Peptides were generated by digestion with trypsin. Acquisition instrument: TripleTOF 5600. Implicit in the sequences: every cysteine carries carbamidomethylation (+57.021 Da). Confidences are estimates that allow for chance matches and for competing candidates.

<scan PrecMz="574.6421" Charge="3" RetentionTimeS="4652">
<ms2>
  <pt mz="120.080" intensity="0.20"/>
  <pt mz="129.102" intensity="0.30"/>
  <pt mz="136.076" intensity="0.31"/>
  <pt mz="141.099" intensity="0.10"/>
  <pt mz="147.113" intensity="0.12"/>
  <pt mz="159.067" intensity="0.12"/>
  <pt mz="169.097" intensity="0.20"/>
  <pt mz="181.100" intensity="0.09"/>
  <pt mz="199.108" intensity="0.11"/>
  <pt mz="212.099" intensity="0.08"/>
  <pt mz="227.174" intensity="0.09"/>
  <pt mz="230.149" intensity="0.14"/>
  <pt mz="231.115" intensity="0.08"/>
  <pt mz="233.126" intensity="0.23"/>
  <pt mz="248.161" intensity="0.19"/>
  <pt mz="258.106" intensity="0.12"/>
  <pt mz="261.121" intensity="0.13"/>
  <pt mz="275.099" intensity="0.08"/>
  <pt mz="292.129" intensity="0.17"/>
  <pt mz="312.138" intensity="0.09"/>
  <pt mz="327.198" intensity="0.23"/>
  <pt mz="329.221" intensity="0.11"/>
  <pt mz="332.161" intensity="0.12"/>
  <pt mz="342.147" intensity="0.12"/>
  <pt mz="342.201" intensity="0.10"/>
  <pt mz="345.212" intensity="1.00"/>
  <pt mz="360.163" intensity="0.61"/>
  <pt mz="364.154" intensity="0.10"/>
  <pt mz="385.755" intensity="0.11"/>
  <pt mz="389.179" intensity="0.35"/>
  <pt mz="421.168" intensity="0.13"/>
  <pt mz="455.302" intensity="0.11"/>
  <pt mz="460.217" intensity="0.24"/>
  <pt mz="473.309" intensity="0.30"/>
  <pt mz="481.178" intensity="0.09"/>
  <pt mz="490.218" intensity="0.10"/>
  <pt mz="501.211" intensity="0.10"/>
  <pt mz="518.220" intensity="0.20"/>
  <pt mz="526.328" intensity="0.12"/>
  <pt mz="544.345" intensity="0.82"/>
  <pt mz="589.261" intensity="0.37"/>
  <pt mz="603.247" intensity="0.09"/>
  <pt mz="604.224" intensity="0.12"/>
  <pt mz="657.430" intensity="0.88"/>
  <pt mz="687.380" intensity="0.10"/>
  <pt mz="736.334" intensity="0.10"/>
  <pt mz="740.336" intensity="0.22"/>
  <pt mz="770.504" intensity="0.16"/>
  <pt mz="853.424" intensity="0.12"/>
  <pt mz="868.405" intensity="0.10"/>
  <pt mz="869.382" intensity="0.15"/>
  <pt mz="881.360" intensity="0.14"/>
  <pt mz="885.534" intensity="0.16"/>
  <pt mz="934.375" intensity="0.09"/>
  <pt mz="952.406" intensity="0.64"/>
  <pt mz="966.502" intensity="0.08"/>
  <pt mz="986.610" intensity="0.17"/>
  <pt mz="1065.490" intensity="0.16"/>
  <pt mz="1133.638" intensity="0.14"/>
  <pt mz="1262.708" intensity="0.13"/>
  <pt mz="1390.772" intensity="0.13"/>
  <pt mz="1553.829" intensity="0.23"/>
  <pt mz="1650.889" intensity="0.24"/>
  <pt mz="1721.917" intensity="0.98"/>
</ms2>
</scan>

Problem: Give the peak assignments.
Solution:
| m/z | ion |
|---|---|
| 120.080 | imm. F |
| 129.102 | y1-H2O |
| 136.076 | imm. Y |
| 147.113 | y1 |
| 169.097 | b2 |
| 199.108 | internal PT |
| 227.174 | internal IL |
| 230.149 | y2-H2O |
| 233.126 | internal PY-CO |
| 248.161 | y2 |
| 261.121 | internal PY |
| 292.129 | internal YQ |
| 327.198 | y3-H2O |
| 329.221 | y6++ |
| 332.161 | b3 |
| 342.201 | internal DIL |
| 345.212 | y3 |
| 385.755 | y7++ |
| 455.302 | y4-H2O |
| 460.217 | b4 |
| 473.309 | y4 |
| 526.328 | y5-H2O |
| 544.345 | y5 |
| 589.261 | b5 |
| 657.430 | y6 |
| 687.380 | y12-NH3++ |
| 736.334 | b6 |
| 770.504 | y7 |
| 885.534 | y8 |
| 952.406 | b8 |
| 1065.490 | b9 |
| 1133.638 | y10 |
| 1262.708 | y11 |
| 1390.772 | y12 |
| 1553.829 | y13 |
| 1650.889 | y14 |
| 1721.917 | parent |

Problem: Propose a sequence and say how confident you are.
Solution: APYQEFTDILAKPTK
P(correct): 99%
Other candidates: none

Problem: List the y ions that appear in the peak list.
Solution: y1, y2, y3, y4, y5, y6, y7, y8, y10, y11, y12, y13 and y14.

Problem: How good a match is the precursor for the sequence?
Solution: m/z calculated: 574.6418. Resulting error: +0.5 ppm.

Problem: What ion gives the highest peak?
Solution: At m/z 345.212: y3, corresponding to the last 3 residues (PTK), charge 1+.